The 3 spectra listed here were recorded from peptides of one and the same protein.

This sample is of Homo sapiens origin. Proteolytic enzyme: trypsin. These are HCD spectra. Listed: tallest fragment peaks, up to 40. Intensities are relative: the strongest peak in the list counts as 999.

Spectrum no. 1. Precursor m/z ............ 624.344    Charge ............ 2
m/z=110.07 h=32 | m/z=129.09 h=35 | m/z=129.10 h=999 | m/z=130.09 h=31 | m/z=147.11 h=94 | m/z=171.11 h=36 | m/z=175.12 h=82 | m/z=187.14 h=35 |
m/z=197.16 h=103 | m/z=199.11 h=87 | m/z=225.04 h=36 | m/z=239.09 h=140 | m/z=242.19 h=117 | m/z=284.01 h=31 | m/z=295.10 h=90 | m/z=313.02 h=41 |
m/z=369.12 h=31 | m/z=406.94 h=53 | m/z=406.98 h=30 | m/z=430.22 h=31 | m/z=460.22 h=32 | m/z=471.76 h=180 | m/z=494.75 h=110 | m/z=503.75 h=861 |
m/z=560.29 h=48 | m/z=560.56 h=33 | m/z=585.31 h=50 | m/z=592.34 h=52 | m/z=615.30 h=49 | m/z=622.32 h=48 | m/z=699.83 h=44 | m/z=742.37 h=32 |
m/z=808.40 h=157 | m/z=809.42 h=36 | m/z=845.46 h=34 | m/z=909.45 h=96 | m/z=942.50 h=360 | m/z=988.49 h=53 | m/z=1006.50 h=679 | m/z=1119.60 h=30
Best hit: KIPTWKEM[Oxidation]AK (0.99)
Ion assignments:
129.10  y1-H2O
130.09  y1-NH3
147.11  y1
171.11  int. PT-CO
199.11  int. PT
242.19  b2
471.76  y8-CH4SO++
494.75  y8-H2O++
503.75  y8++
560.29  y9++
592.34  precursor-CH4SO++
622.32  y5
808.40  y6
909.45  y7
942.50  y8-CH4SO
988.49  y8-H2O
1006.50  y8
1119.60  y9

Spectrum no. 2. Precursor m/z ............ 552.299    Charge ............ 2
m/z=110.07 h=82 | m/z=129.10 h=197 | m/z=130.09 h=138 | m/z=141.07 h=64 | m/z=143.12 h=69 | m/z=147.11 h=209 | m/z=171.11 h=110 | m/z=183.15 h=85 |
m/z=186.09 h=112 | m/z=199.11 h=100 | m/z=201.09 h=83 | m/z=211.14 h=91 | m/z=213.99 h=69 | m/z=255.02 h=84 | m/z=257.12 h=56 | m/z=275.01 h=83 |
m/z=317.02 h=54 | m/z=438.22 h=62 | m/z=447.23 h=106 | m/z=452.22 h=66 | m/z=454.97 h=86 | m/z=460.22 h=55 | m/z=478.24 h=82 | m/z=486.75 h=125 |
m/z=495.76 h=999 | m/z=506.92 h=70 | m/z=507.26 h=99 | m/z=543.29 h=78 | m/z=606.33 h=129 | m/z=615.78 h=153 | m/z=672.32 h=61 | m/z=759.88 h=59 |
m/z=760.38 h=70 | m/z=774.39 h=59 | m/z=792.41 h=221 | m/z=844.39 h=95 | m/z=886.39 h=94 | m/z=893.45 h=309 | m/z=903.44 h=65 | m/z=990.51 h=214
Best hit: IPTWKEMAK (0.99)
Ion assignments:
129.10  y1-H2O
130.09  y1-NH3
147.11  y1
171.11  int. PT-CO
183.15  a2
199.11  int. PT
211.14  b2
438.22  y7-H2O++
447.23  y7++
460.22  y4-H2O
478.24  y4
486.75  y8-H2O++
495.76  y8++
543.29  precursor-H2O++
606.33  y5
792.41  y6
893.45  y7
990.51  y8

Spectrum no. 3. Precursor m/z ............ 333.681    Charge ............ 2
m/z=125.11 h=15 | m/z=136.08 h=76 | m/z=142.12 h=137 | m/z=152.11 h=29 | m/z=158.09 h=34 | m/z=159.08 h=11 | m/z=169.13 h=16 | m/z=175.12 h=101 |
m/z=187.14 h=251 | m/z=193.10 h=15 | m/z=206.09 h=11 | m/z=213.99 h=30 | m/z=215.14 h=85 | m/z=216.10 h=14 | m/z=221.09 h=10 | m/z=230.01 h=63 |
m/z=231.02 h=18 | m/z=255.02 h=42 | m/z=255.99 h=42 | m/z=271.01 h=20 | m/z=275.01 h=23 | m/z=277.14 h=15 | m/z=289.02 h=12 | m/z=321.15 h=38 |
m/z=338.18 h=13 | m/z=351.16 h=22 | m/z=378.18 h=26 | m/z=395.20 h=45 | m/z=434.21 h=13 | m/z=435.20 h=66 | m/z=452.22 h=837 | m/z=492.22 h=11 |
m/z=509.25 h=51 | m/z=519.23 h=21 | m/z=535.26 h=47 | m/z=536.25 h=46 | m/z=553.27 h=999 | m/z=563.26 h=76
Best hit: ITGGYR (0.99)
Ion assignments:
136.08  imm. Y
158.09  y1-NH3
159.08  int. TG
175.12  y1
187.14  a2
193.10  int. GY-CO
215.14  b2
216.10  int. TGG
221.09  int. GY
277.14  y5++
321.15  y2-NH3
338.18  y2
378.18  y3-NH3
395.20  y3
434.21  y4-H2O
435.20  y4-NH3
452.22  y4
535.26  y5-H2O
536.25  y5-NH3
553.27  y5

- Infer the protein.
  ADP-ribose glycohydrolase MACROD1 (MACROD1, Q9BQ69).

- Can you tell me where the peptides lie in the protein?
  KIPTWKEMAK (124-133), IPTWKEMAK (125-133), ITGGYR (212-217).

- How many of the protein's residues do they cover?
  16/325 residues (5%).